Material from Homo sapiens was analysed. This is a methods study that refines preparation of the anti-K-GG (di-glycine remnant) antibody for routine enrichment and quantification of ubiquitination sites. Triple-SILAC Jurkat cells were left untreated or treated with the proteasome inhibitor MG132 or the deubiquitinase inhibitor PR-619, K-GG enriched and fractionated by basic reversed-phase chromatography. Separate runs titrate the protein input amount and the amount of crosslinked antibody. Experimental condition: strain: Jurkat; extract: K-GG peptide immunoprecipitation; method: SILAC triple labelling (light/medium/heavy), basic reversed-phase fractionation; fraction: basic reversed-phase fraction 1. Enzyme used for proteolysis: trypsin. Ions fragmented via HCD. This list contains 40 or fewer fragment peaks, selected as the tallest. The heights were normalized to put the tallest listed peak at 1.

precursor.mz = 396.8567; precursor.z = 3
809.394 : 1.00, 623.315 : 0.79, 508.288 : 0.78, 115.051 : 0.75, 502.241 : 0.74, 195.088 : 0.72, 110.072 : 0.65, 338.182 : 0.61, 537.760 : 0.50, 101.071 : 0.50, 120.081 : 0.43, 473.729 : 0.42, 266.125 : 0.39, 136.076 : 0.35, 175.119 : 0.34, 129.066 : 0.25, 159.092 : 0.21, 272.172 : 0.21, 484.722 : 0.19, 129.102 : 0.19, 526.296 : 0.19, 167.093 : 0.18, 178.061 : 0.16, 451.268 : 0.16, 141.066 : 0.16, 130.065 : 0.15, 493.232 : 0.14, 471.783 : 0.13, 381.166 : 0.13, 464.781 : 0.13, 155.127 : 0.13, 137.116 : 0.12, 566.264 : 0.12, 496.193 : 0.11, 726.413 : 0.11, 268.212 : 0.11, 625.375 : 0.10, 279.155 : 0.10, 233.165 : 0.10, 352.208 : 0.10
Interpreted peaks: y1 at 175.119 | y2 at 338.182 | y3 at 451.268 | y4 at 508.288 | y5 at 623.315 | y6 at 809.394 | y7^2 at 473.729 | y8^2 at 502.241 | y9^2 at 537.760 | b2 at 115.051 | GA-CO internal at 101.071 | GA internal at 129.066 | GH-CO internal at 167.093 | GH internal at 195.088 | AGH internal at 266.125 | GHW internal at 381.166 | GHWN(deam) internal at 496.193 | Imm-H at 110.072 | Imm-Y at 136.076 | Imm-W at 159.092
Likeliest peptide: GGAGHWN(deam)GLYR
Match probability: 99%
Monoisotopic mass: 1187.5472 Da
Backbone bonds with an ion: 9 of 10
Measured neutral mass: 1187.548 Da
Stretches of unproven order: none